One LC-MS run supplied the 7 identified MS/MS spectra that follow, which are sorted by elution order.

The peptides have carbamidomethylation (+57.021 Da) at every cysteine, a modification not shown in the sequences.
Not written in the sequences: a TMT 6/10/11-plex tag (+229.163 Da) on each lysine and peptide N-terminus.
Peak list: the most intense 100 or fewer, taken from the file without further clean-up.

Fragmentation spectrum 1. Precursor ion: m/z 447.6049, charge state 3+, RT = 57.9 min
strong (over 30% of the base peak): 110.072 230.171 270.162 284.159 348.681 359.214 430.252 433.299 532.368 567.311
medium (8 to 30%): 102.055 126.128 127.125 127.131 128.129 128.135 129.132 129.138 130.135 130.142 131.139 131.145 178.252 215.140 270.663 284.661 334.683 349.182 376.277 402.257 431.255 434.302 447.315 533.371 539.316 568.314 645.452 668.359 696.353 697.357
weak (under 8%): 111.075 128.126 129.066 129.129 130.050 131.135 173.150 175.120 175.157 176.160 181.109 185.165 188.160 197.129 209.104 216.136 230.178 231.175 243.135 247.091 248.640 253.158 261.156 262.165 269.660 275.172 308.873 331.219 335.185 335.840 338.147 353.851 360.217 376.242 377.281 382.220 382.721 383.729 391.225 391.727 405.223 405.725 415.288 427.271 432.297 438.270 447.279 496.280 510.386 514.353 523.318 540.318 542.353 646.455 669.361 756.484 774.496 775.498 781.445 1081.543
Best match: EAHEIVGK 0.99
Ion assignments: 102.06 (imm. E), 110.07 (imm. H), 111.08 (imm. H+i), 126.13 (reporter), 127.13 (reporter), 127.13 (reporter), 128.13 (reporter), 128.13 (reporter), 128.14 (reporter), 129.13 (reporter), 129.13 (reporter), 129.14 (reporter), 130.14 (reporter), 130.14 (reporter), 131.14 (reporter), 131.14 (reporter), 131.15 (reporter), 181.11 (internal AH-CO), 209.10 (internal AH), 215.14 (internal EI-CO), 230.17 (cleaved tag), 231.18 (cleaved tag+i), 243.14 (internal EI), 284.16 (b(3)^2), 284.66 (b(3)^2+i), 331.22 (a(1)), 338.15 (internal AHE), 348.68 (b(4)^2), 349.18 (b(4)^2+i), 359.21 (b(1)), 360.22 (b(1)+i), 376.28 (y(1)), 377.28 (y(1)+i), 402.26 (a(2)), 405.22 (b(5)^2), 405.73 (b(5)^2+i), 415.29 (y(2)-H2O), 430.25 (b(2)), 431.26 (b(2)+i), 433.30 (y(2)), 434.30 (y(2)+i), 514.35 (y(3)-H2O), 532.37 (y(3)), 533.37 (y(3)+i), 539.32 (a(3)), 540.32 (a(3)+i), 567.31 (b(3)), 568.31 (b(3)+i), 645.45 (y(4)), 646.46 (y(4)+i), 668.36 (a(4)), 669.36 (a(4)+i), 696.35 (b(4)), 697.36 (b(4)+i), 756.48 (y(5)-H2O), 774.50 (y(5)), 775.50 (y(5)+i)

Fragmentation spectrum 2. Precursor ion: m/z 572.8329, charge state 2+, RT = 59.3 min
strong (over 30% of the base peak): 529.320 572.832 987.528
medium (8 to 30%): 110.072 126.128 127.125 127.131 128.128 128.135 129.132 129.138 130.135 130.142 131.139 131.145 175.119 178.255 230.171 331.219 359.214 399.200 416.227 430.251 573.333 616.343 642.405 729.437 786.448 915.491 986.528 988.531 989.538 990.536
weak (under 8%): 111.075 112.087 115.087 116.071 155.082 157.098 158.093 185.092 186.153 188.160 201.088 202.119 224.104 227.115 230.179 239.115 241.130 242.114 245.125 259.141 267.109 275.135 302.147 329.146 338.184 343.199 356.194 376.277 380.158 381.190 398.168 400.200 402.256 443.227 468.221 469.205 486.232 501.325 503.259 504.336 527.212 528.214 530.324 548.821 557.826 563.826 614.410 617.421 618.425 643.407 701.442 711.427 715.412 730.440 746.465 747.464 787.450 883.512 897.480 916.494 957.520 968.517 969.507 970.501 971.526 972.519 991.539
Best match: EAVISPGSR 0.99
Ion assignments: 112.09 (imm. R-NH3), 126.13 (reporter), 127.13 (reporter), 127.13 (reporter), 128.13 (reporter), 128.14 (reporter), 129.13 (reporter), 129.14 (reporter), 130.14 (reporter), 130.14 (reporter), 131.14 (reporter), 131.15 (reporter), 155.08 (internal PG), 157.10 (internal SP-CO), 158.09 (y(1)-NH3), 175.12 (y(1)), 185.09 (internal SP), 224.10 (internal SPG-H2O), 230.17 (cleaved tag), 242.11 (internal SPG), 245.13 (y(2)-NH3), 302.15 (y(3)-NH3), 329.15 (internal SPGS), 331.22 (a(1)), 359.21 (b(1)), 399.20 (y(4)-NH3), 400.20 (y(4)-NH3+i), 402.26 (a(2)), 416.23 (y(4)), 430.25 (b(2)), 486.23 (y(5)-NH3), 501.33 (a(3)), 503.26 (y(5)), 529.32 (b(3)), 530.32 (b(3)+i), 563.83 (prec-H2O^2), 572.83 (prec^2), 573.33 (prec^2+i), 614.41 (a(4)), 616.34 (y(6)), 642.41 (b(4)), 643.41 (b(4)+i), 701.44 (a(5)), 711.43 (b(5)-H2O), 715.41 (y(7)), 729.44 (b(5)), 730.44 (b(5)+i), 786.45 (y(8)), 787.45 (y(8)+i), 883.51 (b(7))

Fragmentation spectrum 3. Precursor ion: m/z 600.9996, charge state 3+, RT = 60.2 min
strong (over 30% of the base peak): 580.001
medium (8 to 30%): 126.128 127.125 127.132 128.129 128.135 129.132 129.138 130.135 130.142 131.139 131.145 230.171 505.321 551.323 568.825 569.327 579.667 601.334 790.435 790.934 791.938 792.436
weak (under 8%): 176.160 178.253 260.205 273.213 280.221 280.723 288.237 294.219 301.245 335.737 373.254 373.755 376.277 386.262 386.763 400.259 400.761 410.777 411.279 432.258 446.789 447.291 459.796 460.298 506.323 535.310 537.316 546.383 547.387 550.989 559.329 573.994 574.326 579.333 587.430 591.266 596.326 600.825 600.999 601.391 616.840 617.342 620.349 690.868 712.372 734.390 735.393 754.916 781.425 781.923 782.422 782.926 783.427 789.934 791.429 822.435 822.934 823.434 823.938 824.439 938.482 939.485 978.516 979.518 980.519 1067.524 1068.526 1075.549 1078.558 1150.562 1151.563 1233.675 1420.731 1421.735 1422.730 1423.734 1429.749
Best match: KM[+15.9949]EFGNDEK 0.90
Ion assignments: 126.13 (reporter), 127.13 (reporter), 127.13 (reporter), 128.13 (reporter), 128.14 (reporter), 129.13 (reporter), 129.14 (reporter), 130.14 (reporter), 130.14 (reporter), 131.14 (reporter), 131.15 (reporter), 230.17 (cleaved tag), 294.22 (b(1)^2), 376.28 (y(1)), 432.26 (b(3)^2), 505.32 (y(2)), 506.32 (y(2)+i), 579.67 (prec-CH4SO^3), 587.43 (b(1)), 601.00 (prec^3), 620.35 (y(3)), 734.39 (y(4)), 735.39 (y(4)+i), 938.48 (y(6)), 939.49 (y(6)+i), 1067.52 (y(7)), 1068.53 (y(7)+i), 1150.56 (y(8)-CH4SO), 1151.56 (y(8)-CH4SO+i)

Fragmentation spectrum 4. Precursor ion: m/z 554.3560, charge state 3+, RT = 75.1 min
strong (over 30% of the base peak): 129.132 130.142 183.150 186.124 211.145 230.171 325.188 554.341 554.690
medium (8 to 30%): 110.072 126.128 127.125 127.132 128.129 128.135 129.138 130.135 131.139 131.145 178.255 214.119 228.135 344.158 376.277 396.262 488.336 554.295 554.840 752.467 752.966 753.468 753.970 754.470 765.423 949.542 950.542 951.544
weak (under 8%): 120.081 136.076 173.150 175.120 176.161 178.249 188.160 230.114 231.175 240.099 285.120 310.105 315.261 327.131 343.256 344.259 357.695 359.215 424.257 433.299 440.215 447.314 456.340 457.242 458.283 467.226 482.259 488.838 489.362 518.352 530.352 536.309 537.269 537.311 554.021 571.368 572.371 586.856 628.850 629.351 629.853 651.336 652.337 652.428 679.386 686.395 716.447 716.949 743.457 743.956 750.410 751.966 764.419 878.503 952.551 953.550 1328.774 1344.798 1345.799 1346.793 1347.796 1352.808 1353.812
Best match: EVIDKEIK 0.90
Ion assignments: 126.13 (reporter), 127.13 (reporter), 127.13 (reporter), 128.13 (reporter), 128.14 (reporter), 129.13 (reporter), 129.14 (reporter), 130.14 (reporter), 130.14 (reporter), 131.14 (reporter), 131.15 (reporter), 230.17 (cleaved tag), 231.18 (cleaved tag+i), 359.22 (b(1)), 376.28 (y(1)), 458.28 (b(2)), 488.34 (y(4)^2), 488.84 (y(4)^2+i), 489.36 (y(2)), 571.37 (b(3)), 586.86 (b(6)^2), 686.40 (b(4))

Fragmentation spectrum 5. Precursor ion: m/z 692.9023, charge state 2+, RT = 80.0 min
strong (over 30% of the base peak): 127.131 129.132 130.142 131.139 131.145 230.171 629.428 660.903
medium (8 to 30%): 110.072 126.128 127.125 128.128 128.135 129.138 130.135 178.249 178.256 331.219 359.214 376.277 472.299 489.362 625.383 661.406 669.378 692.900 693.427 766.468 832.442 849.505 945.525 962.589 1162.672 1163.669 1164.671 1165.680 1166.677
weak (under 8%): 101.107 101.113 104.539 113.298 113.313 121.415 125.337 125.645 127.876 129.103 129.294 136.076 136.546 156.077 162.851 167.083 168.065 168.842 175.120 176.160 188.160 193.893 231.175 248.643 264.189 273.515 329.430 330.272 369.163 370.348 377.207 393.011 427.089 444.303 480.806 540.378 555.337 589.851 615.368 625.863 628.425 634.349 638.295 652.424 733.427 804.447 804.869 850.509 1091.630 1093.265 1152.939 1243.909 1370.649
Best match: ELM[+15.9949]NYIK 0.99
Ion assignments: 126.13 (reporter), 127.13 (reporter), 127.13 (reporter), 128.13 (reporter), 128.14 (reporter), 129.13 (reporter), 129.14 (reporter), 130.14 (reporter), 130.14 (reporter), 131.14 (reporter), 131.15 (reporter), 136.08 (imm. Y), 230.17 (cleaved tag), 231.18 (cleaved tag+i), 331.22 (a(1)), 359.21 (b(1)), 376.28 (y(1)), 444.30 (a(2)), 472.30 (b(2)), 489.36 (y(2)), 555.34 (b(3)-CH4SO), 652.42 (y(3)), 660.90 (prec-CH4SO^2), 661.41 (prec-CH4SO^2+i), 669.38 (b(4)-CH4SO), 692.90 (prec^2), 766.47 (y(4)), 832.44 (b(5)-CH4SO), 849.51 (y(5)-CH4SO), 850.51 (y(5)-CH4SO+i), 945.53 (b(6)-CH4SO), 962.59 (y(6)-CH4SO)

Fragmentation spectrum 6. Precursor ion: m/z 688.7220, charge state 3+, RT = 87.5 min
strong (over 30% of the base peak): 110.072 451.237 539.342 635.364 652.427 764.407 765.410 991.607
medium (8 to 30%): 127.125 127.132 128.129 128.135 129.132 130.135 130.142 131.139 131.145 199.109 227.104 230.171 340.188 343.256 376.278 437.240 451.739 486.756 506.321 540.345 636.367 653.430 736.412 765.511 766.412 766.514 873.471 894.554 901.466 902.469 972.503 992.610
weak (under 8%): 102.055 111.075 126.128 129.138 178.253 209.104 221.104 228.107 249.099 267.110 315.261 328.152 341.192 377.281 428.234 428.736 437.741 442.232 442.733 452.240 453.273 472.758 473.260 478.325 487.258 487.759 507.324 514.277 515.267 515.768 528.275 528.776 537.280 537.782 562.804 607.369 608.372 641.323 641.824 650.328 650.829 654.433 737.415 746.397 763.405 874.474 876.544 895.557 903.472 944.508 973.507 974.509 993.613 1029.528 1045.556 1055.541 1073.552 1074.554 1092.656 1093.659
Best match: LYEEHATPEILYK 0.99
Ion assignments: 102.06 (imm. E), 110.07 (imm. H), 111.08 (imm. H+i), 126.13 (reporter), 127.13 (reporter), 127.13 (reporter), 128.13 (reporter), 128.14 (reporter), 129.13 (reporter), 129.14 (reporter), 130.14 (reporter), 130.14 (reporter), 131.14 (reporter), 131.15 (reporter), 199.11 (internal TP), 209.10 (internal HA), 227.10 (internal PE), 228.11 (internal PE+i), 230.17 (cleaved tag), 249.10 (internal EH-H2O), 267.11 (internal EH), 315.26 (a(1)), 328.15 (internal TPE), 340.19 (internal PEI), 341.19 (internal PEI+i), 343.26 (b(1)), 376.28 (y(1)), 377.28 (y(1)+i), 442.23 (b(5)-H2O^2), 442.73 (b(5)-H2O^2+i), 451.24 (b(5)^2), 451.74 (b(5)^2+i), 452.24 (b(5)^2+2i), 453.27 (internal PEIL), 478.33 (a(2)), 486.76 (b(6)^2), 487.26 (b(6)^2+i), 487.76 (b(6)^2+2i), 506.32 (b(2)), 507.32 (b(2)+i), 528.28 (b(7)-H2O^2), 528.78 (b(7)-H2O^2+i), 537.28 (b(7)^2), 537.78 (b(7)^2+i), 539.34 (y(2)), 540.35 (y(2)+i), 607.37 (a(3)), 608.37 (a(3)+i), 635.36 (b(3)), 636.37 (b(3)+i), 641.32 (b(9)-H2O^2), 641.82 (b(9)-H2O^2+i), 650.33 (b(9)^2), 650.83 (b(9)^2+i), 652.43 (y(3)), 653.43 (y(3)+i), 654.43 (y(3)+2i), 736.41 (a(4)), 737.42 (a(4)+i), 746.40 (b(4)-H2O), 763.41 (b(11)^2), 764.41 (b(4)), 765.41 (b(4)+i), 765.51 (y(4)), 766.41 (b(4)+2i), 766.51 (y(4)+i), 873.47 (a(5)), 874.47 (a(5)+i), 876.54 (y(5)-H2O), 894.55 (y(5)), 895.56 (y(5)+i), 901.47 (b(5)), 902.47 (b(5)+i), 903.47 (b(5)+2i), 944.51 (a(6)), 972.50 (b(6)), 973.51 (b(6)+i), 974.51 (b(6)+2i), 991.61 (y(6)), 992.61 (y(6)+i), 993.61 (y(6)+2i), 1045.56 (a(7)), 1055.54 (b(7)-H2O), 1073.55 (b(7)), 1074.55 (b(7)+i), 1092.66 (y(7)), 1093.66 (y(7)+i)

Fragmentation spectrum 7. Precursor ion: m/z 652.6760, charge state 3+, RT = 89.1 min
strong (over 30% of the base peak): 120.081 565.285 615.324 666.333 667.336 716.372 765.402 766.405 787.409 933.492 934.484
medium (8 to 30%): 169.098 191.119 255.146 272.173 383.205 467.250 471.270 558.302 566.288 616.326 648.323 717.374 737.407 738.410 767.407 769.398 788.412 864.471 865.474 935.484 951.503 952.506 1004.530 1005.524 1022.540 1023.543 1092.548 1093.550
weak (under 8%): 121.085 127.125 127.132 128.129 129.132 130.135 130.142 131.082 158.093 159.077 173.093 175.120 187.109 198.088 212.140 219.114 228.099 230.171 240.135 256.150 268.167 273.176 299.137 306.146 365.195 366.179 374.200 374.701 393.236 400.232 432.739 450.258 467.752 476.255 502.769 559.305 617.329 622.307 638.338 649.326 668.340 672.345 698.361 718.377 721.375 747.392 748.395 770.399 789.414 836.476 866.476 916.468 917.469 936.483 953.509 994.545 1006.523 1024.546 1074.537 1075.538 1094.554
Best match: YGDTVVSAFATGSAQPR 0.99
Ion assignments: 120.08 (imm. F), 121.09 (imm. F+i), 127.13 (reporter), 127.13 (reporter), 128.13 (reporter), 129.13 (reporter), 130.14 (reporter), 130.14 (reporter), 131.08 (internal SA-CO), 158.09 (y(1)-NH3), 159.08 (internal SA), 169.10 (internal VS-H2O), 173.09 (internal AT), 175.12 (y(1)), 187.11 (internal VS), 191.12 (internal AF-CO), 219.11 (internal AF), 230.17 (cleaved tag), 255.15 (y(2)-NH3), 256.15 (y(2)-NH3+i), 272.17 (y(2)), 273.18 (y(2)+i), 306.15 (internal SAF), 383.21 (y(3)-NH3), 393.24 (b(1)), 400.23 (y(3)), 450.26 (b(2)), 471.27 (y(4)), 558.30 (y(5)), 559.31 (y(5)+i), 565.29 (b(3)), 566.29 (b(3)+i), 615.32 (y(6)), 616.33 (y(6)+i), 617.33 (y(6)+2i), 638.34 (a(4)), 648.32 (b(4)-H2O), 649.33 (b(4)-H2O+i), 666.33 (b(4)), 667.34 (b(4)+i), 668.34 (b(4)+2i), 698.36 (y(7)-H2O), 716.37 (y(7)), 717.37 (y(7)+i), 718.38 (y(7)+2i), 737.41 (a(5)), 738.41 (a(5)+i), 747.39 (b(5)-H2O), 748.40 (b(5)-H2O+i), 765.40 (b(5)), 766.41 (b(5)+i), 767.41 (b(5)+2i), 769.40 (y(8)-H2O), 770.40 (y(8)-H2O+i), 787.41 (y(8)), 788.41 (y(8)+i), 789.41 (y(8)+2i), 836.48 (a(6)), 864.47 (b(6)), 865.47 (b(6)+i), 866.48 (b(6)+2i), 916.47 (y(9)-H2O), 917.47 (y(9)-H2O+i), 933.49 (b(7)-H2O), 934.48 (y(9)), 935.48 (y(9)+i), 936.48 (y(9)+2i), 951.50 (b(7)), 952.51 (b(7)+i), 953.51 (b(7)+2i), 994.55 (a(8)), 1004.53 (b(8)-H2O), 1005.52 (y(10)), 1006.52 (y(10)+i), 1022.54 (b(8)), 1023.54 (b(8)+i), 1024.55 (b(8)+2i), 1074.54 (y(11)-H2O), 1075.54 (y(11)-H2O+i), 1092.55 (y(11)), 1093.55 (y(11)+i), 1094.55 (y(11)+2i)

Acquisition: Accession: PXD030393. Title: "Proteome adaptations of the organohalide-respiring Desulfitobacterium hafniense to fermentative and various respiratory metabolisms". Organism of origin: Desulfitobacterium hafniense DCB-2. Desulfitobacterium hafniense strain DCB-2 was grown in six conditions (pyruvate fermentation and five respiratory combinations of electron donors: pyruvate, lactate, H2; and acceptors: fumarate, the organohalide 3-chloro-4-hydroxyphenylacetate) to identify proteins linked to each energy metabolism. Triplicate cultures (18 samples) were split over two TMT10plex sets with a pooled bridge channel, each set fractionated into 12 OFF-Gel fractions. Conditions of this sample: strain: DCB-2; material: cells; extract: OFF-Gel peptide fraction; fraction: 03. The enzyme used for digestion was trypsin. MS/MS on Orbitrap Fusion Lumos, fragmentation by HCD.